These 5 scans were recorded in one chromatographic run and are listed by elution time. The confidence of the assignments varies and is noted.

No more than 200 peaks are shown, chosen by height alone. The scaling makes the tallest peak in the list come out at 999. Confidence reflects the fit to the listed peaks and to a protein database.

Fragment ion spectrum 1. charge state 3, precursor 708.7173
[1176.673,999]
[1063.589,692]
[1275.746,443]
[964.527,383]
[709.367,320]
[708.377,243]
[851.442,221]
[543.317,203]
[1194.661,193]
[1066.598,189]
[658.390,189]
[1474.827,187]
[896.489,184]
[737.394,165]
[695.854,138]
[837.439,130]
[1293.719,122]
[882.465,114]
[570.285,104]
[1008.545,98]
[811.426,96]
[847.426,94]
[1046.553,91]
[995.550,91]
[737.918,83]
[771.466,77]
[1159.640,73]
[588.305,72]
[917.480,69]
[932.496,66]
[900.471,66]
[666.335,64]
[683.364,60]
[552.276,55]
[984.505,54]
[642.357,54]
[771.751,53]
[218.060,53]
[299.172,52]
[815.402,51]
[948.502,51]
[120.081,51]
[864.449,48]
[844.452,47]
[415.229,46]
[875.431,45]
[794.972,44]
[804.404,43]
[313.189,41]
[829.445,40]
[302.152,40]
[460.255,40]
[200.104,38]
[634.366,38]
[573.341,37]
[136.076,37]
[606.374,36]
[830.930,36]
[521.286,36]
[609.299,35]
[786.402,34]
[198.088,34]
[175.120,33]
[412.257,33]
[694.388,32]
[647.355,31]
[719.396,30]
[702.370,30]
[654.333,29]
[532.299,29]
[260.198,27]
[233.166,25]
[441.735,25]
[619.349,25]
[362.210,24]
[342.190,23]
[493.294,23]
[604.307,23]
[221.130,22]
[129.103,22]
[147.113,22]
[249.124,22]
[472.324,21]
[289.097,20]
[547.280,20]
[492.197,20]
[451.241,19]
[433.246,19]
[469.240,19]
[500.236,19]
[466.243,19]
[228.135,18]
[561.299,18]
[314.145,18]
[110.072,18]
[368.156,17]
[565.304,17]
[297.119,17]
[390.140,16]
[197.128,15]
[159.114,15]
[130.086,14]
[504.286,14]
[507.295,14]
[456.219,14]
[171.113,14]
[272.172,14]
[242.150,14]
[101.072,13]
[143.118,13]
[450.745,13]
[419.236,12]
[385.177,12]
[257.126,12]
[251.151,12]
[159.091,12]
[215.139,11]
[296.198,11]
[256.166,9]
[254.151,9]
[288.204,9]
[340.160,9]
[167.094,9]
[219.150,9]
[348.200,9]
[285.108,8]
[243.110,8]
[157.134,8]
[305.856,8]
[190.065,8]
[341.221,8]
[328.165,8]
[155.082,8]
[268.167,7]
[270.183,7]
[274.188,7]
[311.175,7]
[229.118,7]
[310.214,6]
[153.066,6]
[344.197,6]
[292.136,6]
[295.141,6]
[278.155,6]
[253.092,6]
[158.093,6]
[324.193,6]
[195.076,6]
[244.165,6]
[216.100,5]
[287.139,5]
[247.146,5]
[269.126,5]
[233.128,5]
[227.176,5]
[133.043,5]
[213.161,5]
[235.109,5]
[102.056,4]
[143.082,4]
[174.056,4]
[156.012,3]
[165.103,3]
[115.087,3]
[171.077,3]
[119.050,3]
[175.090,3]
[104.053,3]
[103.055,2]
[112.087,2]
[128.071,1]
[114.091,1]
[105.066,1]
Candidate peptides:
* GC[+57.0215]ATFLAQVIVLNH[+57.0215]PGEIK (75%)
* other (25%)
Interpreted peaks:
immonium Q	101.072
immonium E	102.056
immonium H	110.072
immonium F	120.081
y1-H2O	129.103
y1-NH3	130.086
immonium C(cam)	133.043
y1	147.113
int(PG)	155.082
a2	190.065
int(AQ)	200.104
int(VI)	213.161
b2	218.060
int(TF-CO)	221.130
int(QV)	228.135
int(TF)	249.124
y2	260.198
b3	289.097
int(AQV)	299.172
int(LAQ)	313.189
int(QVI)	341.221
int(TFL-H2O)	344.197
int(TFL)	362.210
b4	390.140
int(LAQV)	412.257
int(ATFL)	433.246
int(FLAQ)	460.255
int(VLNH[+57.0215])	521.286
y9++	532.299
y5	543.317
y6-H2O	719.396
y6	737.394
y13++	737.918
b15-H2O++	830.930
y7	851.442
y8	964.527
y9-NH3	1046.553
y9	1063.589
y10-NH3	1159.640
y10	1176.673
y11	1275.746
y13	1474.827

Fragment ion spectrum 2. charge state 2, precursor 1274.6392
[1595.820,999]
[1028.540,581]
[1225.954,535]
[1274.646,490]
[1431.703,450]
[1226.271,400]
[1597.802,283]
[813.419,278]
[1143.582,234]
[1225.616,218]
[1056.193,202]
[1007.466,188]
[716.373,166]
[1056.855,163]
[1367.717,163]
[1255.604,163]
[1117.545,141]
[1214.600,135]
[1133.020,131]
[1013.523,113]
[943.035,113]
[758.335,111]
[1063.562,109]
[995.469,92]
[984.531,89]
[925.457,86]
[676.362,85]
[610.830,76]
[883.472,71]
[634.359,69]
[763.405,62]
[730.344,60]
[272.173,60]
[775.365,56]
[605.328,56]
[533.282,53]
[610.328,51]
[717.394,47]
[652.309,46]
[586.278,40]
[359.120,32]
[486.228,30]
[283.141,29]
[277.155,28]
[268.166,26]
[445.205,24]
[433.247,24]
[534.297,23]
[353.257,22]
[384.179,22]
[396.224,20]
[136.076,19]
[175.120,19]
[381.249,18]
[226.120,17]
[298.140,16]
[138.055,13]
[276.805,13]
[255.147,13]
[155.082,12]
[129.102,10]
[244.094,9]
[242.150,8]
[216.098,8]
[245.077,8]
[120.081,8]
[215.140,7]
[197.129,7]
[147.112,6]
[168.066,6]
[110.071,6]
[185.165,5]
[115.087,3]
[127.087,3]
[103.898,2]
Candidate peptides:
* VIDENFGLVEGLM[+15.9949]TTVHAATGTQK as its M+1 isotope (40%)
* VIDEN[+0.9840]FGLVEGLM[+15.9949]TTVHAATGTQK (30%)
* other (30%)
Interpreted peaks under the best match:
immonium H	110.071
immonium F	120.081
y1-H2O	129.102
y1	147.112
a2	185.165
y4	433.247
y5	534.297
y6	605.328
y7	676.362
y14++	716.373
b7-NH3	758.335
b7	775.365
y8	813.419
y10	1013.523
y14	1431.703

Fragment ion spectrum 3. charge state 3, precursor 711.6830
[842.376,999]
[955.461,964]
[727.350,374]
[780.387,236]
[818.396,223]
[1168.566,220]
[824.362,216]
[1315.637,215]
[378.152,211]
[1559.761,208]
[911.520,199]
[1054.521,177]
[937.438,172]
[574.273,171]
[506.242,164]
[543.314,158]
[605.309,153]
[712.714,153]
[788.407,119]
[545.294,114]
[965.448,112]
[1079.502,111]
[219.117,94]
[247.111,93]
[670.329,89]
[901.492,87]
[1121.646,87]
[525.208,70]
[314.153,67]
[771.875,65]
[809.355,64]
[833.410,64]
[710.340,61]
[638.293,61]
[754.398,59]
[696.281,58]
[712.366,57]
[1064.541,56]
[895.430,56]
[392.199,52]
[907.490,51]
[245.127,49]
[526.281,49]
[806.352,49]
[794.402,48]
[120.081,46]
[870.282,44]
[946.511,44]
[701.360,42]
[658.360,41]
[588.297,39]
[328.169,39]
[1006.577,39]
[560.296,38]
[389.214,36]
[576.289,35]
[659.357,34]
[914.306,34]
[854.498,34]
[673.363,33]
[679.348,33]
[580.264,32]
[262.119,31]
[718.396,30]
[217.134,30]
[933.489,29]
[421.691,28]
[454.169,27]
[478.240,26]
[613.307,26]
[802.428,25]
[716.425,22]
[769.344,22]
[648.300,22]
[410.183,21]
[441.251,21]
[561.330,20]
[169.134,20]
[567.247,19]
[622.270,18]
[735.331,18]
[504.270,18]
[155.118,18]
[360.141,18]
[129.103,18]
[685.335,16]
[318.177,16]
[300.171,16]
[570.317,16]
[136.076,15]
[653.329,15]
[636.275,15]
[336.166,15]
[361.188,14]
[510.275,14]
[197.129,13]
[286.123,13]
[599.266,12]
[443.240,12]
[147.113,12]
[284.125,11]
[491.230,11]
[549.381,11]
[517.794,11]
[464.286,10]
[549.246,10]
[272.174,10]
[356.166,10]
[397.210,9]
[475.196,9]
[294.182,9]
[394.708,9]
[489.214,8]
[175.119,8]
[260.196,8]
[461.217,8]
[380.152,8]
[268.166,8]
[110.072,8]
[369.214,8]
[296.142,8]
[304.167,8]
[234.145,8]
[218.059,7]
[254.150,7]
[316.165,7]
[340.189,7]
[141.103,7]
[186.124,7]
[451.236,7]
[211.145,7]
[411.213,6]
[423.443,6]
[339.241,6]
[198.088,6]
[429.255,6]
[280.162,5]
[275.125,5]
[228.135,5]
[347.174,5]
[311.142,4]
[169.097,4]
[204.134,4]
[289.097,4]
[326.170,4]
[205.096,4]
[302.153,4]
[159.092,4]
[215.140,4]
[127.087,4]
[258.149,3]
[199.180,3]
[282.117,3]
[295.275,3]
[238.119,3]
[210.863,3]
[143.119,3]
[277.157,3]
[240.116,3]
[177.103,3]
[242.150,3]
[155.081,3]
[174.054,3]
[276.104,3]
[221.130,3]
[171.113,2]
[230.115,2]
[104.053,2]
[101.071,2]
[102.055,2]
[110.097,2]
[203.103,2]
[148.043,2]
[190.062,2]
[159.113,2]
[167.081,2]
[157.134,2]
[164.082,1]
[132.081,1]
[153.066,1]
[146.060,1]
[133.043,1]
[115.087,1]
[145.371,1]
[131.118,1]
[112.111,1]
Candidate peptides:
* M[+15.9949]VMPVPFFNVIN[+0.9840]GGSHAGNK (95%)
Theoretical neutral mass: 2132.0183 Da
Precursor error: +4.1 ppm
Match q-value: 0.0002
Interpreted peaks:
immonium M	104.053
immonium H	110.072
immonium F	120.081
y1-H2O	129.103
y1	147.113
int(PV-CO)	169.134
int(PV)	197.129
int(PF-CO)	217.134
a2	219.117
int(PF)	245.127
b2	247.111
int(FN)	262.119
int(PVP)	294.182
b3-CH4SO	314.153
y3	318.177
int(VMP)	328.169
b3-H2O	360.141
int(FNV)	361.188
b3	378.152
y4	389.214
int(PFF)	392.199
y9++	421.691
int(PVPF)	441.251
int(PFFN)	506.242
b5-CH4SO	510.275
b5	574.273
int(PFFNV)	605.309
y6	613.307
y7	670.329
int(PFFNVI)	718.396
y8	727.350
b7-CH4SO	754.398
y15-NH3++	771.875
y15++	780.387
b7	818.396
y9-H2O	824.362
y9	842.376
y10	955.461
y11	1054.521
b9	1079.502
y12	1168.566
y13	1315.637
y15	1559.761

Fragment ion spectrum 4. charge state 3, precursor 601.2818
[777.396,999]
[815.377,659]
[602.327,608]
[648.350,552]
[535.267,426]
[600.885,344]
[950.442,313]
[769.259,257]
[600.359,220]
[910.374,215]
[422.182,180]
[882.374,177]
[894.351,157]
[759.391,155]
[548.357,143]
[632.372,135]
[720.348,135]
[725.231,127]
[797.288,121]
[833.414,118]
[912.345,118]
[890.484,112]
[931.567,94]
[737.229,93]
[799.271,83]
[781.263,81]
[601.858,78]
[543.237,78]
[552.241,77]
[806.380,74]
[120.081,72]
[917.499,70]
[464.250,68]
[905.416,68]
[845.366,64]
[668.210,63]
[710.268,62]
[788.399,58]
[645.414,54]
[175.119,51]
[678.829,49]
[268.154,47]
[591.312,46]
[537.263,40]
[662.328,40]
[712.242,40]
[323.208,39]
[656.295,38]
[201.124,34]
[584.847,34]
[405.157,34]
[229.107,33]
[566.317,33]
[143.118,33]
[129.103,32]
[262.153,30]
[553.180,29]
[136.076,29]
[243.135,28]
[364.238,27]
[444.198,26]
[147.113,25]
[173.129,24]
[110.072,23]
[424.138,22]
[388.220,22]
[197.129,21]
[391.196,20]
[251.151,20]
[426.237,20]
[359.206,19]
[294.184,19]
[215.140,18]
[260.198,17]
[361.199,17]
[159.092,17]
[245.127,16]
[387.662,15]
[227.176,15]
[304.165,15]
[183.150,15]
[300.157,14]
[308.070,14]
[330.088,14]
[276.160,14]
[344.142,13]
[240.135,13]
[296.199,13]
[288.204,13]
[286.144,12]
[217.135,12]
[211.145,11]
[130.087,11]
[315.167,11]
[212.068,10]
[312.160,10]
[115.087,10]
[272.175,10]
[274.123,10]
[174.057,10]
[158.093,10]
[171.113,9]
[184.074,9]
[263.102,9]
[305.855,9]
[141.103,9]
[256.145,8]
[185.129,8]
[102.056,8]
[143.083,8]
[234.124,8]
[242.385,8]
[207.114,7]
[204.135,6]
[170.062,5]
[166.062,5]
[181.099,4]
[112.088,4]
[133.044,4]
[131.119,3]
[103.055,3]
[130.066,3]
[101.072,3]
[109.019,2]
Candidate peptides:
* GLGTDEDSLIEIIC[+57.0215]SR, carrying an aluminium ion in place of three protons (+23.958 Da) at an undetermined site (90%)
Interpreted peaks:
immonium E	102.056
immonium R-NH3	112.088
immonium C(cam)	133.044
a2	143.118
y1-NH3	158.093
b2	171.113
int(SL-CO)	173.129
y1	175.119
int(SL)	201.124
int(IE-CO)	215.140
int(LI)	227.176
int(IE)	243.135
y2-NH3	245.127
y2	262.153
int(IC[+57.0215])	274.123
y3-NH3	405.157
y3	422.182
y4	535.267
y5	648.350
b7	712.242
y6-H2O	759.391
y6	777.396
b8-H2O	781.263
b8	799.271
y7	890.484
b9-H2O	894.351
b9	912.345

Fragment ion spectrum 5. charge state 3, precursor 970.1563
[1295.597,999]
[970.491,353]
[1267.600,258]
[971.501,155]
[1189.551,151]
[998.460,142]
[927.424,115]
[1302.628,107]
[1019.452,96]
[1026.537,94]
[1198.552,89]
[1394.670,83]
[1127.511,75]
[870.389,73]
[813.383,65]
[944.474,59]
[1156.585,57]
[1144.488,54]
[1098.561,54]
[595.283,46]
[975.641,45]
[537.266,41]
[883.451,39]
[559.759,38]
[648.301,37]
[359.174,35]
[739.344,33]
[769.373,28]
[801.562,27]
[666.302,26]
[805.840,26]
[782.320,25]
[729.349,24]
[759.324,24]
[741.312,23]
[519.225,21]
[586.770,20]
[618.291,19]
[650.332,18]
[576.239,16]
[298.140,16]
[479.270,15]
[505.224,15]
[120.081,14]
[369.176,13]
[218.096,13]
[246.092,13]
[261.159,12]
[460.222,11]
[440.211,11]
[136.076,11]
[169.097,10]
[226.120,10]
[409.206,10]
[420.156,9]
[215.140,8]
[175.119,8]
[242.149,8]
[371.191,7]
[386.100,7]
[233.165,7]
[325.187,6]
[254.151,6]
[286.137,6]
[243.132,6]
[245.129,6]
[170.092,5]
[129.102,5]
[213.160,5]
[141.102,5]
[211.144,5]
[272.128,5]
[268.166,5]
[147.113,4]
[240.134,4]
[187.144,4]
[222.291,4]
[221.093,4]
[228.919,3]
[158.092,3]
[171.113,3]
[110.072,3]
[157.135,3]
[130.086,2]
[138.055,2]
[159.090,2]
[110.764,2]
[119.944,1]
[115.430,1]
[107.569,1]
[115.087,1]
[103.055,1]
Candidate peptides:
* NMITGTSQADVALLVVPAEAGGFEGAFS[+27.9949]K (85%)
* other (15%)
Theoretical neutral mass: 2907.4324 Da
Precursor error: +5.0 ppm
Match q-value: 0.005
Interpreted peaks:
immonium F	120.081
y1-H2O	129.102
y1-NH3	130.086
int(PA-CO)	141.102
y1	147.113
int(PA)	169.097
int(VA)	171.113
int(IT-CO)	187.144
int(LV)	213.160
int(IT)	215.140
a2	218.096
b2	246.092
int(VPA)	268.166
int(PAE)	298.140
b3	359.174
int(PAEA)	369.176
y3	409.206
b4	460.222
y5	537.266
b6	618.291
y13++	648.301
y6	666.302
y7	813.383
y8	870.389
y9	927.424
y10	998.460
b10	1019.452
y11	1127.511
b12	1189.551
y12	1198.552
y13	1295.597
b13	1302.628
y14	1394.670

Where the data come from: Species listed for the study: Homo sapiens and Toxoplasma gondii RH. The sample: strain: RH AP2XII-1 mAID / AP2XI-2 mAID; material: infected human foreskin fibroblast cells; genotype: AP2XII-1 and AP2XI-2 conditional double knockdown (auxin-inducible degron); treatment: indole-3-acetic acid (AP2 depletion); time: 48 h; medium: DMEM with 10% fetal bovine serum. The peptides come from proteins digested with trypsin. The peptides were measured on Q Exactive HF.